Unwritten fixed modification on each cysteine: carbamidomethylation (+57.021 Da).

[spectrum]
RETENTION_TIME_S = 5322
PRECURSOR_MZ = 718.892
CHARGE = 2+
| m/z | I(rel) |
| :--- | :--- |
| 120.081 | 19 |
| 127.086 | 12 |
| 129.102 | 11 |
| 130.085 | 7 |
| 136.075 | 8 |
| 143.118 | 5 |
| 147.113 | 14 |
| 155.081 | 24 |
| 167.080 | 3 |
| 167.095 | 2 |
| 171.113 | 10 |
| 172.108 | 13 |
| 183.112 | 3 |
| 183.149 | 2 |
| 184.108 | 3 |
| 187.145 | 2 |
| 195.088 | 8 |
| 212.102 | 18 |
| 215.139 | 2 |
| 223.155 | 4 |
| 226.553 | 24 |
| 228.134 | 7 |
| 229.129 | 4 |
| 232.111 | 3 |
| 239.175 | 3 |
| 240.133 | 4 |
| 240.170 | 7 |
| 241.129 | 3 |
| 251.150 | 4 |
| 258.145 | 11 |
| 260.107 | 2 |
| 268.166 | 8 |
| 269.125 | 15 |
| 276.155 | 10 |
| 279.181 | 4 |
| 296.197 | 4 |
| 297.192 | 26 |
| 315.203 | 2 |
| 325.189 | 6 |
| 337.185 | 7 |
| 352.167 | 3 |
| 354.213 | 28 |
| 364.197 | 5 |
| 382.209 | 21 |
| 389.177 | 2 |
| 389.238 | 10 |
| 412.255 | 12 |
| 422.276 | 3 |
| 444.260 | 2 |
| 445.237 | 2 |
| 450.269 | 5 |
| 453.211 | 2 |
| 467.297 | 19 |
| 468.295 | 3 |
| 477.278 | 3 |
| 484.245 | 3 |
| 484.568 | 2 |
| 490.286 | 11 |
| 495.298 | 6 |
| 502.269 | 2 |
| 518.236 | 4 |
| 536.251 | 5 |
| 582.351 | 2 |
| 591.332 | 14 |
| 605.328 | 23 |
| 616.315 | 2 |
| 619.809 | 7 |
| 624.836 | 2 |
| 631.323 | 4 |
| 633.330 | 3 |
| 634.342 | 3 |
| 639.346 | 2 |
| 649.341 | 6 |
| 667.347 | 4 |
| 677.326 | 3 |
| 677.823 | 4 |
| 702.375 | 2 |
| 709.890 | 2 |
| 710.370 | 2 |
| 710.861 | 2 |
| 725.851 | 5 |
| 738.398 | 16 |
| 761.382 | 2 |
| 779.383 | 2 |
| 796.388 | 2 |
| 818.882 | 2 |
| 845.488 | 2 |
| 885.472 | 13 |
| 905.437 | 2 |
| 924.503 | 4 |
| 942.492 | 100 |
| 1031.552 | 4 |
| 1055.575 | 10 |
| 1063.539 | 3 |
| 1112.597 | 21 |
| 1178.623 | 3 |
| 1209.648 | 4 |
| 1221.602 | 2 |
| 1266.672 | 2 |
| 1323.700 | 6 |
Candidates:
#1 LGGPGIGFFTTLEK, 99%
Molecular formula: C68H105N15O19 | Calculated mass: 1435.7711 Da | Bonds covered: 13 of 13 | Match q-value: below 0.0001 | Protein: Probable glycine dehydrogenase (decarboxylating) subunit 1 (gcvPA, H9UCE7) | Location: 272-285 | Neutral mass: 1435.769 Da
Explained peaks: 147.113 = y1 +K, 276.155 = y2 +E, 389.238 = y3 +L, 490.286 = y4 +T, 591.332 = y5 +T, 738.398 = y6 +F, 885.472 = y7 +F, 942.492 = y8 +G, 1055.575 = y9 +I, 1112.597 = y10 +G, 1209.648 = y11 +P, 605.328 = y11^2+, 1266.672 = y12 +G, 1323.700 = y13 +G, 171.113 = b2 +LG, 228.134 = b3 +G, 325.189 = b4 +P, 382.209 = b5 +G, 129.102 = y1-H2O, 130.085 = y1-NH3, 258.145 = y2-H2O, 624.836 = y12-H2O^2+, 364.197 = b5-H2O, 477.278 = b6-H2O, 143.118 = a2, 297.192 = a4, 354.213 = a5, 709.890 = p-H2O^2+, 127.086 = internal GP-CO, 155.081 = internal GP, 187.145 = internal TL-CO, 212.102 = internal GGP, 215.139 = internal TL, 268.166 = internal PGI, 269.125 = internal GGPG, 352.167 = internal GFF, 453.211 = internal GFFT, 120.081 = Imm-F

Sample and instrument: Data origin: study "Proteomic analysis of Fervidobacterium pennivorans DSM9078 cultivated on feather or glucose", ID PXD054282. The material is from Fervidobacterium pennivorans DSM 9078. Experimental condition: strain: DSM 9078; genome: CP003260. Proteins were proteolysed with trypsin. Source instrument: Orbitrap Exploris 480.